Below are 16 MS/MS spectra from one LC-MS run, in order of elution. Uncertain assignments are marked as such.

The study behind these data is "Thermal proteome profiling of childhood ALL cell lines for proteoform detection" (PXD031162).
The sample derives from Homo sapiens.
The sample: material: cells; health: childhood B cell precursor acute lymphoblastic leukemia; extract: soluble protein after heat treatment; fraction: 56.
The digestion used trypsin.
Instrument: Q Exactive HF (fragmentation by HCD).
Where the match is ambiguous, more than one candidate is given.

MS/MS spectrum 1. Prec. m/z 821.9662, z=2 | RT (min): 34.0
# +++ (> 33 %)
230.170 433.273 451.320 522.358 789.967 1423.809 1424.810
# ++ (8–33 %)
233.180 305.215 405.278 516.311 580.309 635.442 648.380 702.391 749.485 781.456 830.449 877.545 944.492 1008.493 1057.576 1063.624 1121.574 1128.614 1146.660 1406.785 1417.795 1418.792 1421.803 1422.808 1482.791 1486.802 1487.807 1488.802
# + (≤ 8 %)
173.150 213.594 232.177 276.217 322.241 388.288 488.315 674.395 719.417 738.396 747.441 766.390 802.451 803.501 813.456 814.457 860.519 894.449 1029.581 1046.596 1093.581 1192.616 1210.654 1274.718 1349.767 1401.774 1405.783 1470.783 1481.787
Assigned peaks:
mz,ion
451.320,y(1) +K(tmtpro)
522.358,y(2) +A
635.442,y(3) +L
749.485,y(4) +N
877.545,y(5) +Q
1063.624,y(6) +W
1210.654,y(7) +M(ox)
433.273,b(1) +(tmtpro)-Q
580.309,b(2) +M(ox)
766.390,b(3) +W
894.449,b(4) +Q
1008.493,b(5) +N
1121.574,b(6) +L
1192.616,b(7) +A
860.519,y(5)-17
1046.596,y(6)-17
1146.660,y(7)-64
516.311,b(2)-64
702.391,b(3)-64
830.449,b(4)-64
944.492,b(5)-64
1057.576,b(6)-64
1128.614,b(7)-64
405.278,a(1)
738.396,a(3)
1093.581,a(6)
789.967,parent-64^2
813.456,parent-17^2
305.215,tag ion
Leading candidate: (tmtpro)-QM(ox)WQNLAK(tmtpro) [0.99]
Intensity explained: 58%
Precursor neutral mass: 1641.918 Da
Termini: one end was not made by the enzyme

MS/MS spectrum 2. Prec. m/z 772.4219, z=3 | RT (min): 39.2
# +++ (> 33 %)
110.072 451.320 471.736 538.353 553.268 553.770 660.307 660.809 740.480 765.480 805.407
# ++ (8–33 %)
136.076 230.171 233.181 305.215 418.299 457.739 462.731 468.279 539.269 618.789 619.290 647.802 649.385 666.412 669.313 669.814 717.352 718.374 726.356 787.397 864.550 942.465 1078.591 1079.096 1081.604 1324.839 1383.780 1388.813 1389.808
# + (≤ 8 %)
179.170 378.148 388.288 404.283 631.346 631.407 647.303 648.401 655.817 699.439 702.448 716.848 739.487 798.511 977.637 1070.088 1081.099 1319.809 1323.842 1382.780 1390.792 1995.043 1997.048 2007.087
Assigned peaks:
mz,ion
451.320,y(1) +K(tmtpro)
538.353,y(2) +S
666.412,y(3) +Q
765.480,y(4) +V
864.550,y(5) +V
977.637,y(6) +L
468.279,b(1) +(tmtpro)-Y
631.346,b(2) +Y
718.374,b(3) +S
805.407,b(4) +S
942.465,b(5) +H
471.736,b(5)^2
553.268,b(6)^2 +Y
618.789,b(7)^2 +M
669.313,b(8)^2 +T
648.401,y(3)-18
649.385,y(3)-17
787.397,b(4)-18
462.731,b(5)-18^2
660.307,b(8)-18^2
716.848,b(9)-18^2
110.072,immonium H
136.076,immonium Y
305.215,tag ion
553.770,b(6)^2 13C
619.290,b(7)^2 13C
660.809,b(8)-18^2 13C
669.814,b(8)^2 13C
717.352,b(9)-18^2 13C
Leading candidate: (tmtpro)-YYSSHYMTLVVQSK(tmtpro) at M+1 [0.99]
Intensity explained: 71%
Precursor neutral mass: 2314.244 Da (M+1 peak)

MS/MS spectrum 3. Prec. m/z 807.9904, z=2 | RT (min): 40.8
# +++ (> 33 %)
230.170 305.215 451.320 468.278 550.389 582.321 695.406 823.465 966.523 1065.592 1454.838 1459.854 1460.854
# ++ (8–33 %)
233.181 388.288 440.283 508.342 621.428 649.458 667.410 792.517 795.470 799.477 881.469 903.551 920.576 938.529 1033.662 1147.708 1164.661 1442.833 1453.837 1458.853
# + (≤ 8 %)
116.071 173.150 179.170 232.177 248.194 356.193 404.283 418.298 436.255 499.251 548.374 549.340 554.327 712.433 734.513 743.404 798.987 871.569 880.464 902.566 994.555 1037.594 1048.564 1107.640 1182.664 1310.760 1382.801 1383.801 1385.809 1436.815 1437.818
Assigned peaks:
mz,ion
451.320,y(1) +K(tmtpro)
550.389,y(2) +V
649.458,y(3) +V
792.517,y(4) +E(me)
920.576,y(5) +Q
1033.662,y(6) +L
1147.708,y(7) +N
468.278,b(1) +(tmtpro)-Y
582.321,b(2) +N
695.406,b(3) +L
823.465,b(4) +Q
966.523,b(5) +E(me)
1065.592,b(6) +V
1164.661,b(7) +V
902.566,y(5)-18
903.551,y(5)-17
1048.564,b(6)-17
440.283,a(1)
554.327,a(2)
667.410,a(3)
795.470,a(4)
938.529,a(5)
1037.594,a(6)
798.987,parent-18^2
799.477,parent-17^2
356.193,int. NLQ
499.251,int. NLQE(me)
305.215,tag ion
Leading candidate: (tmtpro)-YNLQE(me)VVK(tmtpro) [0.90]
Intensity explained: 61%
Precursor neutral mass: 1613.966 Da

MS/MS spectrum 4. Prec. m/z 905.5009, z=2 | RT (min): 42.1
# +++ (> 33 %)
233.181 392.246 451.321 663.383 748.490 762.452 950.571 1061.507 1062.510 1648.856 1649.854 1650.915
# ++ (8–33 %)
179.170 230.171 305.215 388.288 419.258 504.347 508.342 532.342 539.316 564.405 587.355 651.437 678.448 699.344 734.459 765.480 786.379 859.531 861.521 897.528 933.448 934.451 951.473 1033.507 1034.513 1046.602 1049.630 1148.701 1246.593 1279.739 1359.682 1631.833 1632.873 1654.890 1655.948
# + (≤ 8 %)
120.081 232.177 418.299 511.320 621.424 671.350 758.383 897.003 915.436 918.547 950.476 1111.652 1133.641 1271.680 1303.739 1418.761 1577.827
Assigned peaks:
mz,ion
451.321,y(1) +K(tmtpro)
564.405,y(2) +L
651.437,y(3) +S
748.490,y(4) +P
392.246,b(1) +(tmtpro)-S
539.316,b(2) +F
699.344,b(3) +C(cam)
786.379,b(4) +S
933.448,b(5) +F
1061.507,b(6) +Q
915.436,b(5)-18
511.320,a(2)
671.350,a(3)
758.383,a(4)
1033.507,a(6)
120.081,immonium F
305.215,tag ion
934.451,b(5) 13C
1034.513,a(6) 13C
1062.510,b(6) 13C
Leading candidate: (tmtpro)-SFC(cam)SFQPSLK(tmtpro) at M+1 [0.99]
Intensity explained: 40%
Precursor neutral mass: 1808.987 Da (M+1 peak)

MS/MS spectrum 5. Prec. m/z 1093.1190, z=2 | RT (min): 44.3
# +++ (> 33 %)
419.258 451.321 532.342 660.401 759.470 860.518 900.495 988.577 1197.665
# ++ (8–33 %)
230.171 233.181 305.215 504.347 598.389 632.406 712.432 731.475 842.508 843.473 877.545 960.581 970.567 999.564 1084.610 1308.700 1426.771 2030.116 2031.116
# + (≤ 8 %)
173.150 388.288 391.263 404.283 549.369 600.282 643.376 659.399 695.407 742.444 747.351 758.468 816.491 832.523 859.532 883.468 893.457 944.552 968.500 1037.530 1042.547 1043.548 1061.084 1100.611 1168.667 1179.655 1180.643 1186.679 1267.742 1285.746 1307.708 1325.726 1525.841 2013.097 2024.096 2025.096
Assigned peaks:
mz,ion
451.321,y(1) +K(tmtpro)
598.389,y(2) +F
712.432,y(3) +N
843.473,y(4) +M
900.495,y(5) +G
999.564,y(6) +V
1100.611,y(7) +T
1197.665,y(8) +P
1325.726,y(9) +Q
1426.771,y(10) +T
1525.841,y(11) +V
419.258,b(1) +(tmtpro)-N
532.342,b(2) +L
660.401,b(3) +Q
759.470,b(4) +V
860.518,b(5) +T
988.577,b(6) +Q
1186.679,b(8) +PT
1285.746,b(9) +V
695.407,y(3)-17
883.468,y(5)-17
1179.655,y(8)-18
1180.643,y(8)-17
1307.708,y(9)-18
1308.700,y(9)-17
643.376,b(3)-17
742.444,b(4)-17
842.508,b(5)-18
970.567,b(6)-18
1168.667,b(8)-18
1267.742,b(9)-18
391.263,a(1)
504.347,a(2)
632.406,a(3)
731.475,a(4)
832.523,a(5)
960.581,a(6)
1084.610,parent-17^2
600.282,int. PTVGMN
305.215,tag ion
Leading candidate: (tmtpro)-NLQVTQPTVGMNFK(tmtpro) [0.99]
Intensity explained: 84%
Precursor neutral mass: 2184.223 Da
Termini: one end was not made by the enzyme

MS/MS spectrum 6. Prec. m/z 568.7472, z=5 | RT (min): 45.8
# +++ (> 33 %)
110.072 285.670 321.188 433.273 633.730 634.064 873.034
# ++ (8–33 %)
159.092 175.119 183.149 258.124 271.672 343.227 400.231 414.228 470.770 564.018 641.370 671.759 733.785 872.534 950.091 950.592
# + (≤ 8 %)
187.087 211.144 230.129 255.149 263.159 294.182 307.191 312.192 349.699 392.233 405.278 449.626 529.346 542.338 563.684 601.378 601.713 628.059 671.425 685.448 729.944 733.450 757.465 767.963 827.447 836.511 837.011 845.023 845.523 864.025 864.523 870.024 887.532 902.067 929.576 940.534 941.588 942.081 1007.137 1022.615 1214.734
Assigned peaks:
mz,ion
175.119,y(1) +R
529.346,y(4) +LQL
685.448,y(5) +R
343.227,y(5)^2
845.023,y(11)^2
563.684,y(11)^3
601.378,y(12)^3 +L
950.091,y(13)^2 +P
633.730,y(13)^3
671.425,y(14)^3 +L
733.450,y(15)^3 +W
433.273,b(1) +(tmtpro)-Q
285.670,b(2)^2 +H
641.370,b(3) +A
321.188,b(3)^2
827.447,b(4) +W
414.228,b(4)^2
940.534,b(5) +L
470.770,b(5)^2
836.511,y(11)-17^2
405.278,a(1)
542.338,a(2)
183.149,int. LP-28
211.144,int. LP
230.129,int. AW-28
258.124,int. AW
294.182,int. PLT-18
312.192,int. PLT
110.072,immonium H
159.092,immonium W
564.018,y(11)^3 13C
601.713,y(12)^3 13C
634.064,y(13)^3 13C
671.759,y(14)^3 13C
733.785,y(15)^3 13C
837.011,y(11)-17^2 13C
845.523,y(11)^2 13C
950.592,y(13)^2 13C
Leading candidate: (tmtpro)-QHAWLPLTIEIK(tmtpro)DRLQLR at M+1 [0.99]
Intensity explained: 79%
Precursor neutral mass: 2838.700 Da (M+1 peak)

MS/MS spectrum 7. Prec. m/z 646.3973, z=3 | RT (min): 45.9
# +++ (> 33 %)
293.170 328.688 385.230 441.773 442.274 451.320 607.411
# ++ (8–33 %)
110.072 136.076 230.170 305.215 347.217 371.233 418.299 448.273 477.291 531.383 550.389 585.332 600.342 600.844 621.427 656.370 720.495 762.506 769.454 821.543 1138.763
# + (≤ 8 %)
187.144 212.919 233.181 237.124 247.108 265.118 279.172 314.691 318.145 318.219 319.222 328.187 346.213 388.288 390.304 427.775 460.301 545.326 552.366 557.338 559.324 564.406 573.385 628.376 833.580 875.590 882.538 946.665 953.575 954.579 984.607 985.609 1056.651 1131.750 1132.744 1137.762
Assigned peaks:
mz,ion
451.320,y(1) +K(tmtpro)
550.389,y(2) +V
607.411,y(3) +G
720.495,y(4) +L
821.543,y(5) +T
984.607,y(6) +Y
448.273,b(1) +(tmtpro)-E(me)
585.332,b(2) +H
293.170,b(2)^2
656.370,b(3) +A
328.688,b(3)^2
769.454,b(4) +L
385.230,b(4)^2
882.538,b(5) +L
441.773,b(5)^2
953.575,b(6) +A
477.291,b(6)^2
600.342,b(8)-18^2
557.338,a(2)
628.376,a(3)
237.124,int. YT-28
247.108,int. YT-18
265.118,int. YT
110.072,immonium H
136.076,immonium Y
305.215,tag ion
954.579,b(6) 13C
985.609,y(6) 13C
Leading candidate: (tmtpro)-E(me)HALLAYTLGVK(tmtpro) [0.90]
Intensity explained: 68%
Precursor neutral mass: 1936.170 Da

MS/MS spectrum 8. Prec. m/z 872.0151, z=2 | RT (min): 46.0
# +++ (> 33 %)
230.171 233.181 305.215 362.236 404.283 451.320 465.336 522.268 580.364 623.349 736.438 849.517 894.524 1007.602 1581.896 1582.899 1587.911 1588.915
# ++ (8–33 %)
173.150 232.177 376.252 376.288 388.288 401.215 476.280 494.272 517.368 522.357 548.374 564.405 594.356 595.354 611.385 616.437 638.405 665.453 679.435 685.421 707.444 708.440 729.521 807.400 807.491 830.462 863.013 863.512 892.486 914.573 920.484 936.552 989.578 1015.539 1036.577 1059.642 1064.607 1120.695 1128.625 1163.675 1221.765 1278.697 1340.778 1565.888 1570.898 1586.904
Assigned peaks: nothing assigned
Leading candidate: not identified
Precursor neutral mass: 1742.016 Da

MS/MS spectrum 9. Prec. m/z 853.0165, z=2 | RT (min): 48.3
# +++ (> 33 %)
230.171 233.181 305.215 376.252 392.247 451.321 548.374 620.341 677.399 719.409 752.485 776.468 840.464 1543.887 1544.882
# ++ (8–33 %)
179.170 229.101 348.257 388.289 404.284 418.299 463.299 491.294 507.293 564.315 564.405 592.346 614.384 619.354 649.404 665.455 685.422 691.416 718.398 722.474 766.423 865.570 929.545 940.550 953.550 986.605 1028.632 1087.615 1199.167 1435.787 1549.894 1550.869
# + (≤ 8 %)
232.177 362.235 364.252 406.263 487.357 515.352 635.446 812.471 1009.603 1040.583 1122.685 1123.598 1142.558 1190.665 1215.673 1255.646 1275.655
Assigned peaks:
mz,ion
451.321,y(1) +K(tmtpro)
564.405,y(2) +L
665.455,y(3) +T
752.485,y(4) +S
865.570,y(5) +I
1028.632,y(6) +Y
376.252,b(1) +(tmtpro)-A
507.293,b(2) +M
564.315,b(3) +G
677.399,b(4) +I
840.464,b(5) +Y
953.550,b(6) +I
1040.583,b(7) +S
348.257,a(1)
649.404,a(4)
812.471,a(5)
305.215,tag ion
Leading candidate: (tmtpro)-AMGIYISTLK(tmtpro) [0.99]
Intensity explained: 35%
Precursor neutral mass: 1704.018 Da
Termini: one end was not made by the enzyme

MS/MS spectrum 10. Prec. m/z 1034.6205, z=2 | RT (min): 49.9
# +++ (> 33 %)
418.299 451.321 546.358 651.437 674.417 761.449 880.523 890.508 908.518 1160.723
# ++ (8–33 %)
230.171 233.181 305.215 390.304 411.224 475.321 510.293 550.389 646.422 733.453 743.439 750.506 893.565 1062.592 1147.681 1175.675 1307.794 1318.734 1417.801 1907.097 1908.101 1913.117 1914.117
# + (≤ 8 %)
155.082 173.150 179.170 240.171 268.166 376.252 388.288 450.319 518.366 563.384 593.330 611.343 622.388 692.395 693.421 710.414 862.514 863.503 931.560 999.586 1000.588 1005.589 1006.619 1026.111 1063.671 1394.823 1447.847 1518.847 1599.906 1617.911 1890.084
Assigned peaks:
mz,ion
451.321,y(1) +K(tmtpro)
550.389,y(2) +V
651.437,y(3) +T
750.506,y(4) +V
893.565,y(5) +E(me)
1063.671,y(7) +GI
1160.723,y(8) +P
1307.794,y(9) +F
1394.823,y(10) +S
418.299,b(1) +(tmtpro)-L
546.358,b(2) +Q
674.417,b(3) +Q
761.449,b(4) +S
908.518,b(5) +F
1062.592,b(7) +PG
1175.675,b(8) +I
1318.734,b(9) +E(me)
1417.801,b(10) +V
1518.847,b(11) +T
1617.911,b(12) +V
743.439,b(4)-18
890.508,b(5)-18
1599.906,b(12)-18
390.304,a(1)
518.366,a(2)
646.422,a(3)
733.453,a(4)
880.523,a(5)
1147.681,a(8)
1026.111,parent-17^2
155.082,int. PG
268.166,int. PGI
411.224,int. PGIE(me)
510.293,int. PGIE(me)V
611.343,int. PGIE(me)VT
305.215,tag ion
Leading candidate: (tmtpro)-LQQSFPGIE(me)VTVK(tmtpro) [0.90]
Intensity explained: 78%
Precursor neutral mass: 2067.226 Da

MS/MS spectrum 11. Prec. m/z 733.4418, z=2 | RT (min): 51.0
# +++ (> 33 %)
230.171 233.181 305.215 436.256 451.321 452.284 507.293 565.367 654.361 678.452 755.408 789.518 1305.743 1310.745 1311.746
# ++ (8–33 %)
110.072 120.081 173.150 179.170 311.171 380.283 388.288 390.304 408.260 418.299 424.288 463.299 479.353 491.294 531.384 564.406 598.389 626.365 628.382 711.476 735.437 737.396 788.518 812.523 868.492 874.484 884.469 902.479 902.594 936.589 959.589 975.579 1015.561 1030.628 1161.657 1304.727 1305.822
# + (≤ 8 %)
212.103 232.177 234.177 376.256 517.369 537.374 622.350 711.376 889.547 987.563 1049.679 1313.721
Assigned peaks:
mz,ion
451.321,y(1) +K(tmtpro)
564.406,y(2) +L
711.476,y(3) +F
812.523,y(4) +T
959.589,y(5) +F
1030.628,y(6) +A
436.256,b(1) +(tmtpro)-M
507.293,b(2) +A
654.361,b(3) +F
755.408,b(4) +T
902.479,b(5) +F
1015.561,b(6) +L
737.396,b(4)-18
884.469,b(5)-18
408.260,a(1)
626.365,a(3)
874.484,a(5)
987.563,a(6)
120.081,immonium F
305.215,tag ion
Leading candidate: (tmtpro)-MAFTFLK(tmtpro) [0.99]
Intensity explained: 40%
Precursor neutral mass: 1464.869 Da
Termini: one end was not made by the enzyme

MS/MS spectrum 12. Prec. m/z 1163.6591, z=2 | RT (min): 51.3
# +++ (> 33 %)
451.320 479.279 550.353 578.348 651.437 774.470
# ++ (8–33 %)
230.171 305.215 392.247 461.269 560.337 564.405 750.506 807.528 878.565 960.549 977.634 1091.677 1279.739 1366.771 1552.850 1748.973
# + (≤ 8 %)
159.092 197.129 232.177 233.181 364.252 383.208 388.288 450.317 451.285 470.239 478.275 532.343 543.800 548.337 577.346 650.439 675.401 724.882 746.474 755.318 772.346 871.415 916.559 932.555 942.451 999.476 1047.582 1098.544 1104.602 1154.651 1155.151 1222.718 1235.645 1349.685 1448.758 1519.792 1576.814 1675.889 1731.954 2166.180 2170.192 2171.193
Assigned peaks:
mz,ion
451.320,y(1) +K(tmtpro)
564.405,y(2) +L
651.437,y(3) +S
750.506,y(4) +V
807.528,y(5) +G
878.565,y(6) +A
977.634,y(7) +V
1091.677,y(8) +N
1222.718,y(9) +M
1279.739,y(10) +G
1366.771,y(11) +S
1552.850,y(12) +W
1748.973,y(14) +PV
392.247,b(1) +(tmtpro)-S
479.279,b(2) +S
578.348,b(3) +V
675.401,b(4) +P
774.470,b(5) +V
960.549,b(6) +W
1047.582,b(7) +S
1104.602,b(8) +G
1235.645,b(9) +M
1349.685,b(10) +N
1448.758,b(11) +V
1519.792,b(12) +A
1576.814,b(13) +G
1675.889,b(14) +V
1731.954,y(14)-17
461.269,b(2)-18
560.337,b(3)-18
364.252,a(1)
451.285,a(2)
550.353,a(3)
746.474,a(5)
932.555,a(6)
1154.651,parent-18^2
1155.151,parent-17^2
197.129,int. VP
383.208,int. PVW
470.239,int. PVWS
159.092,immonium W
305.215,tag ion
Leading candidate: (tmtpro)-SSVPVWSGMNVAGVSLK(tmtpro) [0.99]
Intensity explained: 88%
Precursor neutral mass: 2325.304 Da
Termini: one end was not made by the enzyme

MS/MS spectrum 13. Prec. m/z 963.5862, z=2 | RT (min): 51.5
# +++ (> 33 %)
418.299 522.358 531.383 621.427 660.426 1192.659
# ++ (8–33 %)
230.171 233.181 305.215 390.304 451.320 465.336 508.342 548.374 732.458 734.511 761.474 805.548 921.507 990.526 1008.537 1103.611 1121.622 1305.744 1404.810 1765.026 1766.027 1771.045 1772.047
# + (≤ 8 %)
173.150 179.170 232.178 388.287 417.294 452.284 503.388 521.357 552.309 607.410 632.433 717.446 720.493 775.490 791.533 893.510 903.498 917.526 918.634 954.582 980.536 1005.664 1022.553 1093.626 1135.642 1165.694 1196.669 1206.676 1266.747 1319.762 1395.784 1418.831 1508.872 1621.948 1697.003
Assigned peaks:
mz,ion
451.320,y(1) +K(tmtpro)
508.342,y(2) +G
607.410,y(3) +V
720.493,y(4) +L
791.533,y(5) +A
1165.694,y(8) +C(pam)SI
1266.747,y(9) +T
1395.784,y(10) +E
1508.872,y(11) +L
418.299,b(1) +(tmtpro)-L
531.383,b(2) +L
660.426,b(3) +E
761.474,b(4) +T
1022.553,b(6) +C(pam)S
1135.642,b(7) +I
1206.676,b(8) +A
1319.762,b(9) +L
1418.831,b(10) +V
390.304,a(1)
503.388,a(2)
632.433,a(3)
954.582,parent-18^2
305.215,tag ion
Leading candidate: (tmtpro)-LLETC(pam)SIALVGK(tmtpro) [0.75]
Precursor neutral mass: 1925.158 Da

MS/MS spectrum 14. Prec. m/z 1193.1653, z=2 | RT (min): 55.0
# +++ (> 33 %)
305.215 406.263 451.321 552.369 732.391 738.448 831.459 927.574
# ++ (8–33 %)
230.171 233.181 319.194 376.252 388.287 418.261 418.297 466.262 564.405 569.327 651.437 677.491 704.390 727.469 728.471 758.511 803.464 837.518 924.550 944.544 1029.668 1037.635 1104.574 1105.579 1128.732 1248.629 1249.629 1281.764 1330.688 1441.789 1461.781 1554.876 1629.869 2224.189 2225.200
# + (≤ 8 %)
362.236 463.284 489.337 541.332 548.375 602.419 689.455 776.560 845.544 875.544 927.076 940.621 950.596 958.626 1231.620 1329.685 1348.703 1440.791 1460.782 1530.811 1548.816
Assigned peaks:
mz,ion
451.321,y(1) +K(tmtpro)
552.369,y(2) +T
738.448,y(3) +W
837.518,y(4) +V
924.550,y(5) +S
1037.635,y(6) +L
1440.791,y(10)
406.263,b(1) +(tmtpro)-T
569.327,b(2) +Y
732.391,b(3) +Y
831.459,b(4) +V
944.544,b(5) +L
1104.574,b(6) +C(cam)
1248.629,b(8) +GS
1460.782,b(10) +VL
1329.685,b(9)-18
541.332,a(2)
704.390,a(3)
803.464,a(4)
305.215,tag ion
1105.579,b(6) 13C
1249.629,b(8) 13C
1330.688,b(9)-18 13C
1441.789,y(10) 13C
1461.781,b(10) 13C
Leading candidate: (tmtpro)-TYYVLC(cam)GSVLSVWTK(tmtpro) at M+1 [0.99]
Intensity explained: 58%
Precursor neutral mass: 2384.316 Da (M+1 peak)

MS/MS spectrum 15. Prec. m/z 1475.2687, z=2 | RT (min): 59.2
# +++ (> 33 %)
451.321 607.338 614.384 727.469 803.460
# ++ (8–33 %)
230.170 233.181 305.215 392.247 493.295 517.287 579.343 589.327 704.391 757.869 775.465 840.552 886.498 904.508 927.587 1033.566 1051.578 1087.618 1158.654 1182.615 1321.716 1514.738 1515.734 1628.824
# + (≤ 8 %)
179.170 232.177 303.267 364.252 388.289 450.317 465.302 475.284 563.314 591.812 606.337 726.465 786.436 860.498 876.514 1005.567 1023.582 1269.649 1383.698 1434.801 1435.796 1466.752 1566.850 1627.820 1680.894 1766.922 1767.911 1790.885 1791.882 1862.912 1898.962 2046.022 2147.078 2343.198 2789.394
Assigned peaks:
mz,ion
451.321,y(1) +K(tmtpro)
614.384,y(2) +Y
727.469,y(3) +L
840.552,y(4) +I
927.587,y(5) +S
1087.618,y(6) +C(cam)
1158.654,y(7) +A
1321.716,y(8) +Y
1434.801,y(9) +L
1766.922,y(12) +SNM
392.247,b(1) +(tmtpro)-S
493.295,b(2) +T
607.338,b(3) +N
704.391,b(4) +P
803.460,b(5) +V
904.508,b(6) +T
1051.578,b(7) +F
1182.615,b(8) +M
1269.649,b(9) +S
1383.698,b(10) +N
1514.738,b(11) +M
1627.820,b(12) +L
1790.885,b(13) +Y
475.284,b(2)-18
589.327,b(3)-18
786.436,b(5)-17
886.498,b(6)-18
1033.566,b(7)-18
364.252,a(1)
465.302,a(2)
579.343,a(3)
775.465,a(5)
876.514,a(6)
1023.582,a(7)
305.215,tag ion
1435.796,y(9) 13C
1515.734,b(11) 13C
1628.824,b(12) 13C
1767.911,y(12) 13C
1791.882,b(13) 13C
Leading candidate: (tmtpro)-STNPVTFMSNMLYAC(cam)SILYK(tmtpro) at M+1 [0.50]
Precursor neutral mass: 2948.523 Da (M+1 peak)

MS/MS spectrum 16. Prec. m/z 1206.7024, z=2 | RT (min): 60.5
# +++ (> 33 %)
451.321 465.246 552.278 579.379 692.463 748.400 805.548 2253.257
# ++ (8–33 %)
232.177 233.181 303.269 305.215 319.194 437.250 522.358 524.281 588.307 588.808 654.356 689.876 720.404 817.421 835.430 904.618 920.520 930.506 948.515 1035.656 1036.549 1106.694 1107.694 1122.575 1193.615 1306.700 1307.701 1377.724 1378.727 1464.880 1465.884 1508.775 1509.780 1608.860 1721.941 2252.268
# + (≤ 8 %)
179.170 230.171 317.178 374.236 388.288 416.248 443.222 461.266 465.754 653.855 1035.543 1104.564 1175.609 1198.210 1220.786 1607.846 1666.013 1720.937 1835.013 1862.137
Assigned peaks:
mz,ion
451.321,y(1) +K(tmtpro)
522.358,y(2) +A
579.379,y(3) +G
692.463,y(4) +L
805.548,y(5) +L
904.618,y(6) +V
1035.656,y(7) +M
1106.694,y(8) +A
1464.880,y(12)
465.246,b(1) +(tmtpro)-C(cam)
552.278,b(2) +S
748.400,b(4) +PV
835.430,b(5) +S
948.515,b(6) +I
1035.543,b(7) +S
1122.575,b(8) +S
1193.615,b(9) +A
1306.700,b(10) +L
1508.775,b(12) +AM
1607.846,b(13) +V
1720.937,b(14) +L
817.421,b(5)-18
930.506,b(6)-18
1104.564,b(8)-18
1175.609,b(9)-18
437.250,a(1)
524.281,a(2)
720.404,a(4)
920.520,a(6)
305.215,tag ion
1107.694,y(8) 13C
1307.701,b(10) 13C
1465.884,y(12) 13C
Leading candidate: (tmtpro)-C(cam)SPVSISSALAMVLLGAK(tmtpro) [0.99]
Intensity explained: 68%
Precursor neutral mass: 2411.390 Da
Termini: one end was not made by the enzyme